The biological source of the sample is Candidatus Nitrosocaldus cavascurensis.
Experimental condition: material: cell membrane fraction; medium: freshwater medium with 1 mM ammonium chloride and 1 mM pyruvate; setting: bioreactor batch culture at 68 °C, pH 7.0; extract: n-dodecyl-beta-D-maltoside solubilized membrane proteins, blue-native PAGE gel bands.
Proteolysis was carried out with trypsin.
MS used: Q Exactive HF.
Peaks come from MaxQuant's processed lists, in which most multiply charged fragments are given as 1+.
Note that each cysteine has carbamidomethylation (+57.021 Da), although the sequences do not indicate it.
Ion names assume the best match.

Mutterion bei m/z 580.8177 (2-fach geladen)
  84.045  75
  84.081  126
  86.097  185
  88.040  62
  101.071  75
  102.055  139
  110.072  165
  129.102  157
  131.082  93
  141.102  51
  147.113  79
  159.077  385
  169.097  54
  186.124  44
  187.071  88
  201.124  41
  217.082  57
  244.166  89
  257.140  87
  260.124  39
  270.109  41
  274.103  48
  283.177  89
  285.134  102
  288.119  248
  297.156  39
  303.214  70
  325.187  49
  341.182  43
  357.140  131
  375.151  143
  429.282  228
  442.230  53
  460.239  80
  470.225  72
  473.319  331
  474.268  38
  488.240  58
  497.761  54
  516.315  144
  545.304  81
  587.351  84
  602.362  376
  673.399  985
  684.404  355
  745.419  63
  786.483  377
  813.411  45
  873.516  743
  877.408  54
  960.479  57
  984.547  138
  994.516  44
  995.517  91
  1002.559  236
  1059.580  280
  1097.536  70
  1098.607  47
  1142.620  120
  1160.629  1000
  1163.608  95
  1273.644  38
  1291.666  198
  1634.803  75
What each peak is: 147.11 -> y1 +K, 303.21 -> y2 +R, 473.32 -> y4 +GI, 602.36 -> y5 +E, 673.40 -> y6 +A, 786.48 -> y7 +L, 873.52 -> y8 +S, 1002.56 -> y9 +E, 1059.58 -> y10 +G, 159.08 -> b2 +TG, 288.12 -> b3 +E, 375.15 -> b4 +S, 488.24 -> b5 +L, 129.10 -> y1-H2O, 984.55 -> y9-H2O, 270.11 -> b3-H2O, 357.14 -> b4-H2O, 470.23 -> b5-H2O, 131.08 -> a2, 260.12 -> a3, 460.24 -> a5, 1160.63 -> prec, 187.07 -> internal-GE, 201.12 -> internal-SL, 217.08 -> internal-ES, 274.10 -> internal-GES, 84.05 -> imm. E-H2O, 84.08 -> imm. K-NH3, 86.10 -> imm. L/I, 102.06 -> imm. E
Sequences that fit:
* TGESLAEGIRK: 0.99
Theoretical neutral mass: 1159.6197 Da | Intensity explained: 70% | Species: Candidatus Nitrosocaldus